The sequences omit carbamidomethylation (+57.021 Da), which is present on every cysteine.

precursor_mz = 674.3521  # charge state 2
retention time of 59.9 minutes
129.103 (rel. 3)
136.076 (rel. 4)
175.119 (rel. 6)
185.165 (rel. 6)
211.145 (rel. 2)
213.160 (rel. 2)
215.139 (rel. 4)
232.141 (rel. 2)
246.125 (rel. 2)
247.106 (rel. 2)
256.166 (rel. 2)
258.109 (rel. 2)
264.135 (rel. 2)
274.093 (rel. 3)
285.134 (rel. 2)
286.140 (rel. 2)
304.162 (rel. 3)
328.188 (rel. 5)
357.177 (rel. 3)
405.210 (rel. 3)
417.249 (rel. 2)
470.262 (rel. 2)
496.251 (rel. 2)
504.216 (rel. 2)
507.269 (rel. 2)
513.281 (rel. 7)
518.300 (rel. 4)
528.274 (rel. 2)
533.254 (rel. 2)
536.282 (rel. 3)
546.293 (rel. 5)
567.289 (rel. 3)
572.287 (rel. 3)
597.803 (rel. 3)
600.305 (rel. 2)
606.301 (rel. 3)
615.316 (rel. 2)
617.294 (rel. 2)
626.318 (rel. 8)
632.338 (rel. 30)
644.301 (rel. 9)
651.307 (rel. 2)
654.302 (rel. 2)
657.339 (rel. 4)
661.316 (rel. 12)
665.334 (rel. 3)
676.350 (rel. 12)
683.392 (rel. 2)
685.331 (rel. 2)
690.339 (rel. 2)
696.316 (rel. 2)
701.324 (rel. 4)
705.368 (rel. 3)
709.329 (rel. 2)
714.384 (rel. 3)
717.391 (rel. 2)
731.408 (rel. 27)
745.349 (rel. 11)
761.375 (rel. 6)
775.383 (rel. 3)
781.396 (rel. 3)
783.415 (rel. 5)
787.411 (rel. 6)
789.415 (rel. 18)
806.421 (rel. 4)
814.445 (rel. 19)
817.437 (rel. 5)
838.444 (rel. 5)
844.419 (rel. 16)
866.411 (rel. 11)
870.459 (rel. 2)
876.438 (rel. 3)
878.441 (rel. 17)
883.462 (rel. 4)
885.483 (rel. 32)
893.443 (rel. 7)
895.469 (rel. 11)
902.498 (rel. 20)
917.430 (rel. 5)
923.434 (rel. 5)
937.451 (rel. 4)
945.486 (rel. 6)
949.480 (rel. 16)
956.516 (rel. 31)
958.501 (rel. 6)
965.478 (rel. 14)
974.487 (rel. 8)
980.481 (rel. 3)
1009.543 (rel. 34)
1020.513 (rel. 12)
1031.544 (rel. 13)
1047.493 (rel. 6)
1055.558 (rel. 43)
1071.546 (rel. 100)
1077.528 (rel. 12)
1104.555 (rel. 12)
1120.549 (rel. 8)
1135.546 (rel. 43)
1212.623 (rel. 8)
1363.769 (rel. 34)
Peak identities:
y(1) +R 175.119
y(2) +E 304.162
y(3) +I 417.249
y(5) +SQ 632.338
y(6) +V 731.408
y(7) +M(ox) 878.441
y(8) +A 949.480
y(9) +A 1020.513
y(10) +D 1135.546
b(2) +IV 213.160
b(3) +D 328.188
b(5) +AA 470.262
b(6) +M(ox) 617.294
y(4)-NH3 528.274
y(5)-NH3 615.316
y(6)-NH3 714.384
y(7)-CH4SO 814.445
y(8)-CH4SO 885.483
y(9)-CH4SO 956.516
y(10)-CH4SO 1071.546
a(2) 185.165
internal DAA 258.109
internal VDA 286.140
internal VDAA 357.177
Interpretation: IVDAAM(ox)VSQIER
Reliability: very strong, 99%
Elemental formula: C56H98N16O20S
Explained intensity: 42%
Protein: Coatomer subunit gamma (BN1205_020600, B6KDL6)
Location: 146-157
Neutral mass: 1346.690 Da

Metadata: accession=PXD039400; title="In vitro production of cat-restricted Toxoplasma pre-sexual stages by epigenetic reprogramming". The study covers Homo sapiens and Toxoplasma gondii RH. The study tests whether the transcription factors AP2XII-1 and AP2XI-2 repress merozoite genes in Toxoplasma tachyzoites. Human fibroblasts were infected with an RH strain in which both factors carry auxin-inducible degrons. The cells were treated with indole-3-acetic acid for 24, 32 or 48 h or mock-treated, and whole-proteome changes were measured in three biological replicates per condition. Recorded for this sample: strain: RH AP2XII-1 mAID / AP2XI-2 mAID; material: infected human foreskin fibroblast cells; genotype: AP2XII-1 and AP2XI-2 conditional double knockdown (auxin-inducible degron); treatment: indole-3-acetic acid (AP2 depletion); time: 48 h; medium: DMEM with 10% fetal bovine serum. The digestion used trypsin. Acquired on Q Exactive HF.